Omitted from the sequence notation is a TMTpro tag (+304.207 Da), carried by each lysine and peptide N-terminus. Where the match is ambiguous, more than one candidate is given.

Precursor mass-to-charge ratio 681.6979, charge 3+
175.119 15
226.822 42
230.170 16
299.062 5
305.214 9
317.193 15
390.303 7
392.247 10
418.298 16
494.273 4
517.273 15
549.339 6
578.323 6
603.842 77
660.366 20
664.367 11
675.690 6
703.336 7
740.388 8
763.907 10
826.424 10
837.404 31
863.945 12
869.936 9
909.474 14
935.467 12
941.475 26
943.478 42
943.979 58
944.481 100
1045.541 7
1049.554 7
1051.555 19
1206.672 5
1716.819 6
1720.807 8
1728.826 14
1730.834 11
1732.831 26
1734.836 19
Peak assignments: 175.119 is y1, 305.214 is tag ion, 317.193 is y3, 392.247 is b1, 517.273 is y5, 578.323 is b2, 603.842 is y9(2+), 675.690 is precursor-H2O(3+), 703.336 is y7, 763.907 is b9(2+), 826.424 is y13(2+), 837.404 is b5, 863.945 is b11(2+), 1206.672 is y9
What it could be:
#1 SWGSDAKGEAEAAR, very strong
PTMs: only the fixed ones
Elemental formula: C75[13C]14H141N21[15N]4O29
Precursor error: +2.0 ppm
Matched intensity: 31%
Backbone bonds with an ion: 7 of 13
Neutral mass: 2042.072 Da
Residues the ladder does not order: G3-D5, A6-K7, G8-E9, A10-E11

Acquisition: Digestion enzyme: trypsin. Spectrometer: Orbitrap Fusion Lumos.